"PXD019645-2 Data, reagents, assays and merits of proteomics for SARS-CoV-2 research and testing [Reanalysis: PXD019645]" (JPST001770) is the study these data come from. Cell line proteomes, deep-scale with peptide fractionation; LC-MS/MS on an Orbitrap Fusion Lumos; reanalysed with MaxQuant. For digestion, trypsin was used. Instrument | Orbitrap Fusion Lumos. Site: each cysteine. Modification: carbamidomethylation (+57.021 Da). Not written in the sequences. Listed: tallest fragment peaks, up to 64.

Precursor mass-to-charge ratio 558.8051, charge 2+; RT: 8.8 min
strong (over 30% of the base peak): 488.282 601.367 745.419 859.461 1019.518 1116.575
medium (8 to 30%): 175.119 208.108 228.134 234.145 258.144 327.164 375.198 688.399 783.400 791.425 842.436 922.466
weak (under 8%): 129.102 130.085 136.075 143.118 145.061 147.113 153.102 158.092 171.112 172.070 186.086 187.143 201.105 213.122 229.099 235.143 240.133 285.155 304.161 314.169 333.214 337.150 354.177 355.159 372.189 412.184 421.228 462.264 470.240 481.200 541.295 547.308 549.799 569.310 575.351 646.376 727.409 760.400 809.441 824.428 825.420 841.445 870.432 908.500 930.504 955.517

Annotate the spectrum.
y1 +R 175.119
y2 +E 304.161
y3 +A 375.198
y4 +L 488.282
y5 +I 601.367
y6 +S 688.399
y7 +G 745.419
y8 +N 859.461
b2 +SG 145.061
b3 +L 258.144
b4 +N 372.189
y1-NH3 158.092
y7-H2O 727.409
y8-H2O 841.445
y8-NH3 842.436
y8-H2O^2+ 421.228
y9-NH3 955.517
b3-H2O 240.133
b4-H2O 354.177
b4-NH3 355.159
b5-NH3 412.184
precursor-H2O^2+ 549.799
internal GL-CO 143.118
internal GL 171.112
internal NG 172.070
internal LN 228.134
internal GLN 285.155
internal LAE 314.169

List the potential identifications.
SGLNGSILAER 0.99

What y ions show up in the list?
y1, y2, y3, y4, y5, y6, y7 and y8.